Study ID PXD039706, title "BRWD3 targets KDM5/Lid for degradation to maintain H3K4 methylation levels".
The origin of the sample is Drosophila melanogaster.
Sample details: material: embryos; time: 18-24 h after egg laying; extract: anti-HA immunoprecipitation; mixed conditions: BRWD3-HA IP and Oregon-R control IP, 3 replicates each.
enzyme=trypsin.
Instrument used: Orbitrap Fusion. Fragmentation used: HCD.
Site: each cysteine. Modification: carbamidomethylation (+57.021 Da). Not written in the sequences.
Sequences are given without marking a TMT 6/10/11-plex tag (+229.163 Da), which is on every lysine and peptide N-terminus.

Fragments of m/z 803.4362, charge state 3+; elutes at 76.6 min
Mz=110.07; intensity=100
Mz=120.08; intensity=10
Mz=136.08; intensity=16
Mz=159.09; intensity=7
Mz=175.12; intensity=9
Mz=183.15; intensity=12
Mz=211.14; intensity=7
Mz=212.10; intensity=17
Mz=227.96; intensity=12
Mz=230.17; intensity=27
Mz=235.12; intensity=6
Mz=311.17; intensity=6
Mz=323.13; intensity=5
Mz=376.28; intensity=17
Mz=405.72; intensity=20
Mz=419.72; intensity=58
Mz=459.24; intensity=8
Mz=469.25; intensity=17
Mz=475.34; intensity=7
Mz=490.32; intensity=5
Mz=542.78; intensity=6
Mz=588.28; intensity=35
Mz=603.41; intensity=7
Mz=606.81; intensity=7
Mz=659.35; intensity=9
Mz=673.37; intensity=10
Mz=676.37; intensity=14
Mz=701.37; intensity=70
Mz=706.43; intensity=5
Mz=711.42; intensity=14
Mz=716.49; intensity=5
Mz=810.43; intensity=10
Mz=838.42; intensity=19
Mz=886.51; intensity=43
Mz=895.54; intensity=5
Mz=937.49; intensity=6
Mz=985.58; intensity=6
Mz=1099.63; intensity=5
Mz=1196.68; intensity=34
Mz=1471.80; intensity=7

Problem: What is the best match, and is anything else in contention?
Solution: NDELHVFQPNVPLPLYQR (0.99)

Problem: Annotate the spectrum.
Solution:
110.07  Imm-H
701.37  b4
419.72  b5++
886.51  y7
588.28  b3
1196.68  y10
230.17  cleaved tag
838.42  b5
469.25  b6++
212.10  int(PN)
136.08  Imm-Y
676.37  y5
183.15  int(PL-CO)
673.37  a4
120.08  Imm-F
810.43  a5
659.35  y5-NH3
175.12  y1
459.24  b2
211.14  int(PL)
606.81  b8++
1471.80  y12
311.17  int(PNV)
985.58  y8
937.49  b6
542.78  b7++
1099.63  y9

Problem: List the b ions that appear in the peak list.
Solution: b2, b3, b4, b5, b6, b7 and b8.

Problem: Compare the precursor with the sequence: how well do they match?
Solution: m/z (calc) = 803.4356; error = +0.7 ppm.

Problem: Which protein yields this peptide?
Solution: LD30416p (l(2)05287, Q95RG7), residues 826 to 843.

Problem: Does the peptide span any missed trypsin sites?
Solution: The peptide contains none.